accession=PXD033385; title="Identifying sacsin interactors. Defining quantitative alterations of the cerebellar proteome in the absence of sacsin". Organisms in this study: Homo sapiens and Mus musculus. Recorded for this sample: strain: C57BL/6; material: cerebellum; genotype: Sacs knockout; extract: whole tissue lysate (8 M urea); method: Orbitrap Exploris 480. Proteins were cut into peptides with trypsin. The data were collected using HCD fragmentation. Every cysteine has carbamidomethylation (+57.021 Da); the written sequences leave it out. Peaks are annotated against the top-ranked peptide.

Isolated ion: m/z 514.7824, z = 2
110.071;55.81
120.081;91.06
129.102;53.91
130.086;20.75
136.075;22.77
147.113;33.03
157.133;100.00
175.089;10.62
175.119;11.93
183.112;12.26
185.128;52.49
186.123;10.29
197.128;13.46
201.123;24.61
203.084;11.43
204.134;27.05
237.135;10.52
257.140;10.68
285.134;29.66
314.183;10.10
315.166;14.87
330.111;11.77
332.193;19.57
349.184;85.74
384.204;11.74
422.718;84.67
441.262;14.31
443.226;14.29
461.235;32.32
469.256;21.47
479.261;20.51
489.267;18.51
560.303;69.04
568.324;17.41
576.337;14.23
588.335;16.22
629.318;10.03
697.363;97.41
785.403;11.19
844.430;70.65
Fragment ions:
m/z 147.113: y1
m/z 204.134: y2
m/z 461.235: y4
m/z 560.303: y5
m/z 844.430: y7
m/z 422.718: y7²⁺
m/z 479.261: y8²⁺
m/z 185.128: b2
m/z 332.193: b3
m/z 469.256: b4
m/z 568.324: b5
m/z 697.363: b6
m/z 349.184: b6²⁺
m/z 129.102: y1-H2O
m/z 130.086: y1-NH3
m/z 186.123: y2-H2O
m/z 315.166: y3-NH3
m/z 443.226: y4-H2O
m/z 314.183: b3-H2O
m/z 157.133: a2
m/z 441.262: a4
m/z 237.135: internal-HV
m/z 257.140: internal-FH-CO
m/z 285.134: internal-FH
m/z 384.204: internal-FHV
m/z 110.071: H immonium
m/z 120.081: F immonium
Candidates:
1. ALFHVEQGK	90%
Theoretical neutral mass: 1027.5451 Da | Error: +5.0 ppm | Intensity explained: 85% | Bond coverage: 8 of 8 | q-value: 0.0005 | Protein match: Isoaspartyl peptidase/L-asparaginase (Asrgl1, Q8C0M9) | Species: Mus musculus | Peptide ends: one end was not made by the enzyme